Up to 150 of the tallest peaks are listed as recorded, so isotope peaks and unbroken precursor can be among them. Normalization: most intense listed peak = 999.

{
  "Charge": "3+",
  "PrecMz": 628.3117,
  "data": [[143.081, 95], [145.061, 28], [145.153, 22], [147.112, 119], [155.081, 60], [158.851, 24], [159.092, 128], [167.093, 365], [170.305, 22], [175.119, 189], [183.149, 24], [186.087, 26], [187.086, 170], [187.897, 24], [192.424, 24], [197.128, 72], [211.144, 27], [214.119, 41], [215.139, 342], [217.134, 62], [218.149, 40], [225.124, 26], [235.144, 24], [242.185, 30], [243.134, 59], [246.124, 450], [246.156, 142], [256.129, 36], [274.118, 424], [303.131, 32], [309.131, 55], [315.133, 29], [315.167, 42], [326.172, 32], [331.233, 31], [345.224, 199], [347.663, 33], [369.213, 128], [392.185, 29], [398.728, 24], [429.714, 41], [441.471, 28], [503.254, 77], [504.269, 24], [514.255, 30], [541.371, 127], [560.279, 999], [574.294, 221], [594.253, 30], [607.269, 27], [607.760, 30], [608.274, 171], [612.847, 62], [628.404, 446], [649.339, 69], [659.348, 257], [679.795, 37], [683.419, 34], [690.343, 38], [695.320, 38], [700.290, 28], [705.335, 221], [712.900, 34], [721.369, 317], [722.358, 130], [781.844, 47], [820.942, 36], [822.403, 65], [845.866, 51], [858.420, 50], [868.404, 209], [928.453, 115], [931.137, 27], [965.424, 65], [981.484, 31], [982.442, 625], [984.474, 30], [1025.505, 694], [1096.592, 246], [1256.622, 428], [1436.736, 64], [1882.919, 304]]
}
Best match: H(+57.02)NIDAIHPGYGFLSER
Match probability: 0.65
Competing matches: (+57.02)-HNIDAIHPGYGFLSER, 0.05
The peaks do not settle the modification site.
Assignments, taking the likeliest candidate:
- 167.093: a1
- 175.119: y1
- 309.131: b2
- 326.172: y5^2
- 429.714: b7^2
- 608.274: b5
- 721.369: b6
- 722.358: y13-18^2
- 858.420: b7
- 928.453: y8
- 1025.505: y9
- 1882.919: p

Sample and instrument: The material is from Caenorhabditis elegans. Experimental condition: material: whole worm lysate, RNA bait pulldown; time: gravid adult; medium: NGM plates with E. coli HB101. The proteins had been digested by trypsin. MS used: Q Exactive. Peaks come from MaxQuant's processed lists, in which most multiply charged fragments are given as 1+.